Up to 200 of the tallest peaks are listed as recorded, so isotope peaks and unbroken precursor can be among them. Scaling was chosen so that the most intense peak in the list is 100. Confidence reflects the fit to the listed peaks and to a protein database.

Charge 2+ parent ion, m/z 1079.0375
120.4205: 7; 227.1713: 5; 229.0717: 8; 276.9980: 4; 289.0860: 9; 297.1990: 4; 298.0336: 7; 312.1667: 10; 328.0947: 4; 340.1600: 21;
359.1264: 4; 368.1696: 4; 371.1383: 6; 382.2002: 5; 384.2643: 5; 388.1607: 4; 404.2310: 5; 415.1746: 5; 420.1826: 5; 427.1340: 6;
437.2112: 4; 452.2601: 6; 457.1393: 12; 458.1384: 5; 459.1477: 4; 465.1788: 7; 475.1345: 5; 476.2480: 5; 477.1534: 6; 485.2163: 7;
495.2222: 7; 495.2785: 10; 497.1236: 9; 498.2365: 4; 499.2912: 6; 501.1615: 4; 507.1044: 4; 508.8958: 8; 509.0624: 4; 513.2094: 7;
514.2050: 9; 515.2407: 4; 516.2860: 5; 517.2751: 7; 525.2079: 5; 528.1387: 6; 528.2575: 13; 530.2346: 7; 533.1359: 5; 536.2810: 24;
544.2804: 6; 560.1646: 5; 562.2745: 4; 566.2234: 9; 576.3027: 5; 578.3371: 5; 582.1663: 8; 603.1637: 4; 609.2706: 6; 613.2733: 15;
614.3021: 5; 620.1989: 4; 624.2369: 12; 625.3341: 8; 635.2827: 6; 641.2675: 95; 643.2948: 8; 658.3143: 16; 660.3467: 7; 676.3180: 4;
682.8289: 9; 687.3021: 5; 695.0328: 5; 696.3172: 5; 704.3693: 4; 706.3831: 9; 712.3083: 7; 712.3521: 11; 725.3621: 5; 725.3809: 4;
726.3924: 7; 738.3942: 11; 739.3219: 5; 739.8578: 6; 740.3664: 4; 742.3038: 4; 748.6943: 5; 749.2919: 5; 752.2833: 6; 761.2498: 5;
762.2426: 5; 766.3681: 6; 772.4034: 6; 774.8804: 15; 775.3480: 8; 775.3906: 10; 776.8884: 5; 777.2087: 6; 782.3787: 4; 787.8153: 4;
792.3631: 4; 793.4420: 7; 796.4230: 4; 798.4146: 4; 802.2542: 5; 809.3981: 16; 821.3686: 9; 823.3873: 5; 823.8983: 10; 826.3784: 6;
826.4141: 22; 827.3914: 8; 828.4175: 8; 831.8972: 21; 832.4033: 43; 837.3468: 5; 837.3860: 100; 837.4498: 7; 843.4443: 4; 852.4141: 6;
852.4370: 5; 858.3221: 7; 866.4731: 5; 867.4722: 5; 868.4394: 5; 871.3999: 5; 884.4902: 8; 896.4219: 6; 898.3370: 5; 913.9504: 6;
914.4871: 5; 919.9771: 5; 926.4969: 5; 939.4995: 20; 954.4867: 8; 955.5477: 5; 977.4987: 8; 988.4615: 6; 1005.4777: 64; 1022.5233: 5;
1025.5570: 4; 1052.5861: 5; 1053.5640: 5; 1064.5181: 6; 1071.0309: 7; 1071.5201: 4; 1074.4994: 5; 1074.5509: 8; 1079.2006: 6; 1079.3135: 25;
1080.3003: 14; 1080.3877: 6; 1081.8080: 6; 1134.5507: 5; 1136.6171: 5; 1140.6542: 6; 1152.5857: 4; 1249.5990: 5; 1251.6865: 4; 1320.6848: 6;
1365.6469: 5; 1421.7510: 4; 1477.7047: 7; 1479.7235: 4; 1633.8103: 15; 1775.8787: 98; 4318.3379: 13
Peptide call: WDPNQPVPAPFDLANLLSY, probability 0.99
Calculated monoisotopic mass: 2156.0579 Da
Precursor mass error: +1.2 ppm
Bond coverage: 9 of 18
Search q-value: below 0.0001
Protein: Uncharacterized protein C2F7.07c (SPAC2F7.07c, Q09698)
Location: 589-607
Protein's organism: Schizosaccharomyces pombe
Neutral mass: 2156.060 Da
Residues the ladder does not order: W1-N4, P6-V7, P8-A9, P10-F11, A14-N15, L17-Y19
Fragment assignments:
- 340.16: internal PNQ
- 382.20: y3+
- 437.21: internal PNQP
- 485.22: a4+
- 495.28: y4+
- 513.21: b4+
- 536.28: internal PNQPV
- 613.27: a5+
- 624.24: b5-NH3+
- 641.27: b5+
- 658.31: internal PFDLAN
- 793.44: y7+
- 809.40: a7+
- 837.39: b7+
- 988.46: b9-NH3+
- 1005.48: b9+
- 1152.59: y10+
- 1249.60: b11+
- 1320.68: y12+
- 1477.70: b13+
- 1775.88: b16+

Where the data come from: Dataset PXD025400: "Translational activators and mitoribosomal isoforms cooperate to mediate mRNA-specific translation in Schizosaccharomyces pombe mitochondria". Species of origin: Schizosaccharomyces pombe 927. Experimental condition: material: mitochondria; extract: anti-cMyc immunoprecipitate. Digested with trypsin. These spectra were measured on timsTOF Pro.